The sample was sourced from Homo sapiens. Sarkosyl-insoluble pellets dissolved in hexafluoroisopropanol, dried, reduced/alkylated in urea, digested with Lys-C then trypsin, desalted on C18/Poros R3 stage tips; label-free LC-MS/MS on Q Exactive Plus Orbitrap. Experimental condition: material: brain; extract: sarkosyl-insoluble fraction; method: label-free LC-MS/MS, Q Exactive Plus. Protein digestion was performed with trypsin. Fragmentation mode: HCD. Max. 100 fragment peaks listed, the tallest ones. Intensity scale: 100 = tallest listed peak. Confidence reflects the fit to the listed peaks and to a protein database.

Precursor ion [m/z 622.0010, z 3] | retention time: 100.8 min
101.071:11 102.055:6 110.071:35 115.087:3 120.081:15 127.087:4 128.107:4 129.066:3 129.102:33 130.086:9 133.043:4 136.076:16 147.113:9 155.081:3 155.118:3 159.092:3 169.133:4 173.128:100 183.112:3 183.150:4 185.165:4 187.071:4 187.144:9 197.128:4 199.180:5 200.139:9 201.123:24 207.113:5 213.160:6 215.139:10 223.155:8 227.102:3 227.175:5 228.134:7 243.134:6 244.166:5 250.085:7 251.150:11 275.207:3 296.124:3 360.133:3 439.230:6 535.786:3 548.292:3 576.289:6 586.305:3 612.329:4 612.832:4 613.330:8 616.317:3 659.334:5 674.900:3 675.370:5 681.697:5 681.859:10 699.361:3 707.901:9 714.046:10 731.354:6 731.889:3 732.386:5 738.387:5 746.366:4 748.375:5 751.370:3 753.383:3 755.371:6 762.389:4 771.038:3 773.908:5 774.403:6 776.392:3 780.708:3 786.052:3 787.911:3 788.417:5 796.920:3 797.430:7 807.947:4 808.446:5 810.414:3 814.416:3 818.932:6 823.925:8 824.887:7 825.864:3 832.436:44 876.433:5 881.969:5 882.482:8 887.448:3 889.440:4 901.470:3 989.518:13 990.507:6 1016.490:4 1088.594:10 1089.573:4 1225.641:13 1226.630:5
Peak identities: 250.085: y2 +C[Carbamidomethyl]A; 748.375: y6; 876.433: y7 +Q; 989.518: y8 +L; 1088.594: y9 +V; 1225.641: y10 +H; 613.330: y10(2+); 681.859: y11(2+) +H; 738.387: y12(2+) +L; 832.436: y14(2+) +ST; 881.969: y15(2+) +V; 201.123: b2 +TV; 807.947: b14(2+); 360.133: y3-H2O; 731.354: y6-NH3; 535.786: y9-H2O(2+); 823.925: y14-NH3(2+); 183.112: b2-H2O; 173.128: a2; 616.317: prec-NH3(3+); 185.165: int VL-CO; 187.144: int TL-CO; 197.128: int TL-H2O; 213.160: int VL; 215.139: int TL; 223.155: int LH-CO; 251.150: int LH; 439.230: int STLH; 101.071: imm(Q); 110.071: imm(H); 133.043: imm(C(cam)); 808.446: b14(2+)+i
Top candidate: TVSTLHHVLQRTIQC[Carbamidomethyl]A (99%)
Elemental formula: C79H134N26O24S
Backbone bonds with an ion: 10 of 15
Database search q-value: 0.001
Source protein: Pyridoxal kinase (PDXK, O00764)
Organism: Homo sapiens